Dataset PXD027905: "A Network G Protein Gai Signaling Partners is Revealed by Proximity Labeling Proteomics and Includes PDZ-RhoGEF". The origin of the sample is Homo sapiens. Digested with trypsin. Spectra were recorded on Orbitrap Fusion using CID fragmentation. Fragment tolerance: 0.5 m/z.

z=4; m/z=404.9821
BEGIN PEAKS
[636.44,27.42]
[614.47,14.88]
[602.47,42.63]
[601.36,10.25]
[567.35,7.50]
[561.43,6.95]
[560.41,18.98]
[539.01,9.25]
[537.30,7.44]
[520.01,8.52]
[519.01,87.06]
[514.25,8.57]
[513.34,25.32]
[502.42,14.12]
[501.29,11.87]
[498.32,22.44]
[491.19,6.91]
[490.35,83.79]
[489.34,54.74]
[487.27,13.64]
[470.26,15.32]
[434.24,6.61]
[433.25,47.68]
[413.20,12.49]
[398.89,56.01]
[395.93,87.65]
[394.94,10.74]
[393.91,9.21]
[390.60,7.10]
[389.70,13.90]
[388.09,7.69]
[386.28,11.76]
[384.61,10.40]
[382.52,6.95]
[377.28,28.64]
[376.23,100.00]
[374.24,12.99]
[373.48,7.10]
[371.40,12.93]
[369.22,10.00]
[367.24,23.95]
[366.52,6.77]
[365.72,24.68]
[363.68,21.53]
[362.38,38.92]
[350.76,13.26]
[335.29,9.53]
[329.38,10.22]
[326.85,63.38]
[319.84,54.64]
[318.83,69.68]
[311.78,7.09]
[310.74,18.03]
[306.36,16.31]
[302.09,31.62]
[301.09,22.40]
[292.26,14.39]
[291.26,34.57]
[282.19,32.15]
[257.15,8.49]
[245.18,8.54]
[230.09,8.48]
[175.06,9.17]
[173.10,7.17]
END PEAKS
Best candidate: (tmt)-VTAIHIDPATH(cam)R
Match probability: 0.70
Not ruled out: -
Peaks accounted for:
b5^2	376.23
b7^2	490.35
b6^2	433.25
y3	470.26
b4	614.47
y8^2	502.42
b3	501.29
y2	369.22
b8^2	539.01
y1	175.06